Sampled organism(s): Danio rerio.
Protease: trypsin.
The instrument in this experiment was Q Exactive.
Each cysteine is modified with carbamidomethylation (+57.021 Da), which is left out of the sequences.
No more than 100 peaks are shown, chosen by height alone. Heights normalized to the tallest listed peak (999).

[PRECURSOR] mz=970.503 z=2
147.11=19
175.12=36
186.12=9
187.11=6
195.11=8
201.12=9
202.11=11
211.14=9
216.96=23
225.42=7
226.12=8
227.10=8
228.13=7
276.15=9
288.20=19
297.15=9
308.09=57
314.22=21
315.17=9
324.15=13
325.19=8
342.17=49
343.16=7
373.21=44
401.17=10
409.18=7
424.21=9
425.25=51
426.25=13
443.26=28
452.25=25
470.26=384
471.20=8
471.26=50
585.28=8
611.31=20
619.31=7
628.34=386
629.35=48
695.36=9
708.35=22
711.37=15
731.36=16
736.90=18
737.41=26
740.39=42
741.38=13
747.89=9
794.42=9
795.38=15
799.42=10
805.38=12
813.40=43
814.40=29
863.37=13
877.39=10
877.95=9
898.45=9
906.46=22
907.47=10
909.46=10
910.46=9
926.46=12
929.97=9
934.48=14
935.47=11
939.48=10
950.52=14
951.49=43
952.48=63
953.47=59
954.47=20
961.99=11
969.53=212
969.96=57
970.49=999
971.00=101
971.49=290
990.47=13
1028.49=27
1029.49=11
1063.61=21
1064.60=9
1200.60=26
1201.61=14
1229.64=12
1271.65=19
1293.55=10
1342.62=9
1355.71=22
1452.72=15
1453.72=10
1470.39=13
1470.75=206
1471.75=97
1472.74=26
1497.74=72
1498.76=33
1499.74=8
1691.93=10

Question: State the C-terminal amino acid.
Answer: Lysine [K].

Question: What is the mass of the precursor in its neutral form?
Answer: From (m/z − 1.00728) × 2 we get 1938.991 Da.

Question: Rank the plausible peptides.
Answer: KGKEPEAPILYEDPPEK (0.99)

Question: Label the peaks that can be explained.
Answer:
ion	m/z
precursor(2+)	970.49
y4	470.26
b13	1470.75
precursor(2+)+i	971.00
b13+i	1471.75
y13	1497.74
b4-18	425.25
y4+i	471.26
y3	373.21
b7	740.39
b4	443.26
b13+2i	1472.74
y10	1200.60
y4-18	452.25
y16(2+)	906.46
b12	1355.71
b10	1063.61
b3	314.22
y11	1271.65
y1	147.11
int. PILYED	731.36
b13-18	1452.72
y10+i	1201.61
b9	950.52
y8	990.47
b4-18+i	426.25
int. PPE	324.15
y14-17(2+)	805.38
precursor-17(2+)	961.99
y7	877.39
b13-18+i	1453.72
int. GKE-18	297.15
y2	276.15
int. PI	211.14
int. GKE	315.17
y15(2+)	877.95
b2	186.12
y5	585.28
int. PP	195.11
int. EP	227.10

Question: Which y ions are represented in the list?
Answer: y1, y2, y3, y4, y5, y7, y8, y10, y11, y13, y15 and y16.

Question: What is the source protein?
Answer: DNA repair nuclease APEX1 (apex1, A0MTA1), residues 28 to 44.

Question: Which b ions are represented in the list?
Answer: b2, b3, b4, b7, b9, b10, b12 and b13.